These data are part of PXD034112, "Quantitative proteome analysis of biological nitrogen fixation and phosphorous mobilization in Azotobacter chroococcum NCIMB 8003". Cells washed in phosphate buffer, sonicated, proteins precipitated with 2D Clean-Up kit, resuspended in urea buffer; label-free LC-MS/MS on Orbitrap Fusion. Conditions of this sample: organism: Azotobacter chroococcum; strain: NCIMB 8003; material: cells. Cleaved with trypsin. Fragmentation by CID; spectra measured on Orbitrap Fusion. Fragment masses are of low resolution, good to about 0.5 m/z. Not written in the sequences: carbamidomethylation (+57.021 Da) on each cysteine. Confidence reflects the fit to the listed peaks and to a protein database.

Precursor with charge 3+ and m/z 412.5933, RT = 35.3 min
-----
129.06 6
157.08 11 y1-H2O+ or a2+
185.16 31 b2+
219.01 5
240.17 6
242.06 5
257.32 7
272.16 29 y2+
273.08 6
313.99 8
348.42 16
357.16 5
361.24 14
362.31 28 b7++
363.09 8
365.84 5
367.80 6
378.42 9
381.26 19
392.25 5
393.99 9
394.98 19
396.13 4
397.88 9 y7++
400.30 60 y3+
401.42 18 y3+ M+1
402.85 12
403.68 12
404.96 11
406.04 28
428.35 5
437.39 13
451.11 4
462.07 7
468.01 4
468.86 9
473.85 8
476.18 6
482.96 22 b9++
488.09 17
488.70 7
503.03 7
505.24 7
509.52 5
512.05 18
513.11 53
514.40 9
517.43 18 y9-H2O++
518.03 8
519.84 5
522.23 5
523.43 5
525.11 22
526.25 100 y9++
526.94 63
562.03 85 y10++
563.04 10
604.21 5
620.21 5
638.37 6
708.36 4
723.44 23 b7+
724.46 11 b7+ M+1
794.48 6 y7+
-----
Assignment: LAEKPALLQPR - confident
Mods: none
Precursor mass error: +14.8 ppm
Bond coverage: 6 of 10
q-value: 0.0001
Residues whose order the peaks leave open: E3-K4, P5-L7, P10-R11